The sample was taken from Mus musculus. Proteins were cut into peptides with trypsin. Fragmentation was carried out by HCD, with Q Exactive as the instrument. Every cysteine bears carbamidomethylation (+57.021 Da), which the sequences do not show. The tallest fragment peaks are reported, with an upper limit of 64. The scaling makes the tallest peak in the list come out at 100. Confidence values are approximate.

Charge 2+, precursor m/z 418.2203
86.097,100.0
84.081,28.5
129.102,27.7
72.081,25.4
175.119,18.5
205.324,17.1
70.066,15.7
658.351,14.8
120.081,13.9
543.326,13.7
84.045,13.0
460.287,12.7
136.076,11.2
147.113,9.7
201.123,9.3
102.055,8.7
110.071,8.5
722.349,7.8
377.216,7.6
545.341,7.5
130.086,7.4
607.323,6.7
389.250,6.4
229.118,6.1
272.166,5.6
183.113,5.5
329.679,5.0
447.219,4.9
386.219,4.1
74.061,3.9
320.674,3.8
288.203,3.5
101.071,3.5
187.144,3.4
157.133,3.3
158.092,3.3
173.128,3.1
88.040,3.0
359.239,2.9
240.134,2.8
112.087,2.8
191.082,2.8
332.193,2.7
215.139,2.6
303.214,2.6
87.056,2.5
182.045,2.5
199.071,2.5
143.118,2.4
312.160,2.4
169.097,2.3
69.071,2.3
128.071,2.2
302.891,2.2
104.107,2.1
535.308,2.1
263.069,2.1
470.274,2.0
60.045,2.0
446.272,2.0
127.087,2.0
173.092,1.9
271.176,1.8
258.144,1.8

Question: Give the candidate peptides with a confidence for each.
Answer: LN(+0.98)M(+15.99)ATLR (prob. 99%)

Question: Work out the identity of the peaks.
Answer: 74.061 immonium T, 86.097 immonium L/I, 112.087 immonium R-NH3, 158.092 y(1)-NH3, 175.119 y(1), 201.123 a(2), 229.118 b(2), 271.176 y(2)-NH3, 288.203 y(2), 386.219 parent-CH4SO++, 389.250 y(3), 460.287 y(4), 543.326 y(5)-CH4SO, 607.323 y(5), 658.351 y(6)-CH4SO, 722.349 y(6)